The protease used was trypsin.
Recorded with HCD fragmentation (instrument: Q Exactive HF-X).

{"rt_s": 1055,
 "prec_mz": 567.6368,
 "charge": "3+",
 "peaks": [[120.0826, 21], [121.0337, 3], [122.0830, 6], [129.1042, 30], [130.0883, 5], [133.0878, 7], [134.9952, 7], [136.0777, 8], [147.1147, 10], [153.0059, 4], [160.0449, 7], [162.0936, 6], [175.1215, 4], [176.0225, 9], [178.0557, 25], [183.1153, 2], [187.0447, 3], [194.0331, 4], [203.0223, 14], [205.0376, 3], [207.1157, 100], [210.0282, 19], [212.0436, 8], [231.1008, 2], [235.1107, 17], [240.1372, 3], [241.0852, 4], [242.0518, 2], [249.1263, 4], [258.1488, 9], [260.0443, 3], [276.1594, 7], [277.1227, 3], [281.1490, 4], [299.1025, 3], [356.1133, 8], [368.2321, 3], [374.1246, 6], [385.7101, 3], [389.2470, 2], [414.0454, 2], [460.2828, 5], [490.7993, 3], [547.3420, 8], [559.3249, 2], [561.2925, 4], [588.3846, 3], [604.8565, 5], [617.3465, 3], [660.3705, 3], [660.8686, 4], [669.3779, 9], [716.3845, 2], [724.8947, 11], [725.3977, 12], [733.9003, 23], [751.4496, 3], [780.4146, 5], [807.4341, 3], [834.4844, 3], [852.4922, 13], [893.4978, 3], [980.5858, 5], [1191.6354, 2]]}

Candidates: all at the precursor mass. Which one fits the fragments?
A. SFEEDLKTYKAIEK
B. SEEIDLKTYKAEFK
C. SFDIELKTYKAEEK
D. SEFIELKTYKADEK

A; SFEEDLKTYKAIEK.

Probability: 90%
Assigned peaks: 120.0826 -> immonium F, 129.1042 -> y1-H2O, 130.0883 -> y1-NH3, 136.0777 -> immonium Y, 147.1147 -> y1, 207.1157 -> a2, 235.1107 -> b2, 249.1263 -> internal FE-CO, 258.1488 -> y2-H2O, 276.1594 -> y2, 277.1227 -> internal FE, 356.1133 -> internal EED-H2O, 374.1246 -> internal EED, 389.2470 -> y3, 460.2828 -> y4, 490.7993 -> y8++, 547.3420 -> y9++, 588.3846 -> y5, 604.8565 -> y10++, 660.3705 -> y11-H2O++, 660.8686 -> y11-NH3++, 669.3779 -> y11++, 724.8947 -> y12-H2O++, 725.3977 -> y12-H2O++ isotope, 733.9003 -> y12++, 751.4496 -> y6, 807.4341 -> y13++, 834.4844 -> y7-H2O, 852.4922 -> y7, 980.5858 -> y8